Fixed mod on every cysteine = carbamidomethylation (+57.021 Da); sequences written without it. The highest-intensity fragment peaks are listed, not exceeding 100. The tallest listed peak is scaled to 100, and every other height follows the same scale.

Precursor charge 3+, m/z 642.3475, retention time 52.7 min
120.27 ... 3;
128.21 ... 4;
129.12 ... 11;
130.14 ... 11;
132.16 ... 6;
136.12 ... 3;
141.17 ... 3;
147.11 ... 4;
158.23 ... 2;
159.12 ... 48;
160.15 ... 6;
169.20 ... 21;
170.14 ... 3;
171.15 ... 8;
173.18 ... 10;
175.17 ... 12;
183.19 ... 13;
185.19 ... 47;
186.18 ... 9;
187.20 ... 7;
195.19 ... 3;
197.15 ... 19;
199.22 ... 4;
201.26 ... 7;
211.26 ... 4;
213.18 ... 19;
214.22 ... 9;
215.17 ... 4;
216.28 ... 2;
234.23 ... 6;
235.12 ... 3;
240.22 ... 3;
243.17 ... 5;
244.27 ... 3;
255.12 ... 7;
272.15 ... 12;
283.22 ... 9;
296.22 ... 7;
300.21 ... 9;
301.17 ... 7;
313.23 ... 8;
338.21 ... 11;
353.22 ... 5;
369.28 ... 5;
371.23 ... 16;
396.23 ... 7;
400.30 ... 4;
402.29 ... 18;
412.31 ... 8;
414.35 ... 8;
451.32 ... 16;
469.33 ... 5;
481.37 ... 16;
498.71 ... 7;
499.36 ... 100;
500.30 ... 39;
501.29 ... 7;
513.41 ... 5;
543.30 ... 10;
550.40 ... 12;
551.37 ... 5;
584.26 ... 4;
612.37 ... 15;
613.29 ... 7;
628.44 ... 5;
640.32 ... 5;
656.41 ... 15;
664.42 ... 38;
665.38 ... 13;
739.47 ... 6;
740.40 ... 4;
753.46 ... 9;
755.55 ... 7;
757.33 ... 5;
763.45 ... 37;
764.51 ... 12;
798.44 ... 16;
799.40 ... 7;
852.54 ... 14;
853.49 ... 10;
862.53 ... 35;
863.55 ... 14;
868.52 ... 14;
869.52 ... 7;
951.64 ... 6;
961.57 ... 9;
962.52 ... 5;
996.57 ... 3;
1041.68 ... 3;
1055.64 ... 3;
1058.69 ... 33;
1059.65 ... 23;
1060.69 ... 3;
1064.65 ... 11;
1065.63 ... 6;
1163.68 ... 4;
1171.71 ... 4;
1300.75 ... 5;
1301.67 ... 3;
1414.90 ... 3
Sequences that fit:
  VTAWGNAGIGSIWLPPASK, near certain
Molecular formula: C90H137N23O24
Bonds covered: 10 of 18
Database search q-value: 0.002
What each peak is:
- y1-H2O, 129.12
- y1, 147.11
- Imm-W, 159.12
- a2, 173.18
- b2-H2O, 183.19
- b2, 201.26
- y2, 234.23
- b3, 272.15
- y4, 402.29
- y5-H2O, 481.37
- b11-H2O^2, 498.71
- y5, 499.36
- y5 isotope, 500.30
- y6, 612.37
- b15-H2O^2, 753.46
- b8, 757.33
- y7, 798.44
- y7 isotope, 799.40
- b9-H2O, 852.54
- y10, 1055.64

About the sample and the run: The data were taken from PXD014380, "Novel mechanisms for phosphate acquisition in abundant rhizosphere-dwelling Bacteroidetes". Sample: Flavobacterium sp. 316. Conditions of this sample: strain: DSM2064 (UW101); treatment: phosphate replete; dose: 1.4 mM KH2PO4; medium: Minimal A medium with glucose. The digest was prepared with trypsin. Instrument used: Orbitrap Fusion ETD. The fragment scans are low resolution (about ±0.5 m/z).